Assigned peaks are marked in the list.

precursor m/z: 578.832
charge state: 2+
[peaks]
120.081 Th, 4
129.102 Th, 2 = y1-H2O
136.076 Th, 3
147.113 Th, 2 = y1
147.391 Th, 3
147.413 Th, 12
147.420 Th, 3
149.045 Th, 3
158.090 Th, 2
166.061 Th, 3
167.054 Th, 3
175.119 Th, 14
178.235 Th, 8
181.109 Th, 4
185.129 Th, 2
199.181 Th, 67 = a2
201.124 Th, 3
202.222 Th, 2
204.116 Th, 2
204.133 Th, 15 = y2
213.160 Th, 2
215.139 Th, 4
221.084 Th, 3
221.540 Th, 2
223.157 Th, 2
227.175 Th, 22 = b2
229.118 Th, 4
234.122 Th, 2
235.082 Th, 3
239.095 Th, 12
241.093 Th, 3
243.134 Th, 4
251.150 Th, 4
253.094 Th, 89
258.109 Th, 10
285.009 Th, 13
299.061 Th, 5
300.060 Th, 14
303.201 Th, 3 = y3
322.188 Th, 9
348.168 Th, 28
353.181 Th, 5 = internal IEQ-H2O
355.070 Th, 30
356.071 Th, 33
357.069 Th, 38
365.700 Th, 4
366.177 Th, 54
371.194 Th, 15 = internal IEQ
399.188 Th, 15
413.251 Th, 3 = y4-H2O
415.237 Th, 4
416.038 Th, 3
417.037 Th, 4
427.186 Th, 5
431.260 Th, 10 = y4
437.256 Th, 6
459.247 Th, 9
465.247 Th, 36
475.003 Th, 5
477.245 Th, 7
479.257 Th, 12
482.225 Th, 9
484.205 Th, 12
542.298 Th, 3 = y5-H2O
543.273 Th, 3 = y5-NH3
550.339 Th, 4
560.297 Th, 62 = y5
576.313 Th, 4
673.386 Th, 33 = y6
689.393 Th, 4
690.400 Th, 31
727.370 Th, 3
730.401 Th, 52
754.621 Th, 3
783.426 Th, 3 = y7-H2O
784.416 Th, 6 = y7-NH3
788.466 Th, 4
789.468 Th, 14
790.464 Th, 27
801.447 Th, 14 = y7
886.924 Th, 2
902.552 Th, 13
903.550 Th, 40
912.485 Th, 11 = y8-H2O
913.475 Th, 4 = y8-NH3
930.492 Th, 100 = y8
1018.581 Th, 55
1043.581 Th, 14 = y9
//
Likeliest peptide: IIEQLEQVGK - secure
Mods: none
Elemental formula: C51H89N13O17
Bond coverage: 9 of 9
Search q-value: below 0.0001
Protein: Ecto-NOX disulfide-thiol exchanger 2-like (LOC113496549, A0A7E5VTH0)
Location: 398-407
Measured neutral mass: 1155.649 Da
Stretches of unproven order: none

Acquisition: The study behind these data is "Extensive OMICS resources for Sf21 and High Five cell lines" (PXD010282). Species in the dataset: Spodoptera frugiperda and Trichoplusia ni. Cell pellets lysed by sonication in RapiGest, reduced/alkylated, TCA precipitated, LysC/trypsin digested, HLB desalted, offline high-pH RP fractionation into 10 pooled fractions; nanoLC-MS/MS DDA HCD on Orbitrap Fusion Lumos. Sample conditions: strain: High Five; material: cells; extract: tryptic peptides, high pH reversed-phase prefractionated; method: MaxQuant Andromeda peak list, HCD FTMS. The enzyme used for digestion was trypsin. Where isotope peaks gave a fragment's charge, it was converted to its singly charged m/z.